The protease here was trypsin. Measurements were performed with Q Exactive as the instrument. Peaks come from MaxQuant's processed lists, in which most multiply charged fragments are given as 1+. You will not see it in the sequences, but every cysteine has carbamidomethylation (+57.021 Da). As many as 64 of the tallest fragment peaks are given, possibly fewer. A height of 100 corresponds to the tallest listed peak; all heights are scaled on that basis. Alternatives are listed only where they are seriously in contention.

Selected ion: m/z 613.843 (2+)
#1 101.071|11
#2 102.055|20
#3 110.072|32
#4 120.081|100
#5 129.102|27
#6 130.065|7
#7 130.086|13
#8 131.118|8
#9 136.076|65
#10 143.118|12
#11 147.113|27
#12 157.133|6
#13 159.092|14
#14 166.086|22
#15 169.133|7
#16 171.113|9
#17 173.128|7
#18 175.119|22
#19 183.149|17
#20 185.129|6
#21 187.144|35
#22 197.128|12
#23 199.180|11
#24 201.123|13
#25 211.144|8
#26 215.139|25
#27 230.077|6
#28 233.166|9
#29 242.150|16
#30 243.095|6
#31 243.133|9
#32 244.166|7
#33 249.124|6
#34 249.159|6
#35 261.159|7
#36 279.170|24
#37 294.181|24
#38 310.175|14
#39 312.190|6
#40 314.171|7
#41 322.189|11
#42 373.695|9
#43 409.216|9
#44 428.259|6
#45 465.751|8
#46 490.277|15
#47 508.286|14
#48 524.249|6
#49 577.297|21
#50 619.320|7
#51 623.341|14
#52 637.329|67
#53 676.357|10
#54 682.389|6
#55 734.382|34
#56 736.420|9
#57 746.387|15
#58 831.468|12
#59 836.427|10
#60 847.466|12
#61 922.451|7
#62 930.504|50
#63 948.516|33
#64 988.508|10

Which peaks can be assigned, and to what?
166.086 -> y1 +F | 279.170 -> y2 +I | 185.129 -> b2 +LA | 322.189 -> b3 +H | 409.216 -> b4 +S | 508.286 -> b5 +V | 637.329 -> b6 +E | 734.382 -> b7 +P | 847.466 -> b8 +L | 948.516 -> b9 +T | 261.159 -> y2-18 | 490.277 -> b5-18 | 619.320 -> b6-18 | 930.504 -> b9-18 | 465.751 -> b9-18(2+) | 157.133 -> a2 | 183.149 -> internal-PL-28 | 187.144 -> internal-LT-28 | 197.128 -> internal-LT-18 | 211.144 -> internal-PL | 215.139 -> internal-LT | 294.181 -> internal-PLT-18 | 312.190 -> internal-PLT | 102.055 -> Imm-E | 110.072 -> Imm-H | 120.081 -> Imm-F

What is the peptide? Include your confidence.
LAHSVEPLTIF [confident, 99%]